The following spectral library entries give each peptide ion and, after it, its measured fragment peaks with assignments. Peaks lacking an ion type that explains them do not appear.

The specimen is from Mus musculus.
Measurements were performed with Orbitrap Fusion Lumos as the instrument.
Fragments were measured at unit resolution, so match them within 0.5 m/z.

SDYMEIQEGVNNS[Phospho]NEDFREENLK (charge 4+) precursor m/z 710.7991
129.14	16	y(1)-18
136.10	100	imm. Y
147.13	12	y(1)
175.05	8	a(2)
203.13	7	b(2)
242.17	7	y(2)-18
260.21	7	y(2)
366.16	20	b(3)
374.20	8	y(3)
468.43	12	y(7)(2+)
497.16	6	b(4)
626.27	9	b(5)
682.12	17	y(11)-98(2+) or b(12)-18(2+)
874.21	9	y(15)-98(2+) or y(21)-18(3+)
935.59	9	y(7)
Confidence: very high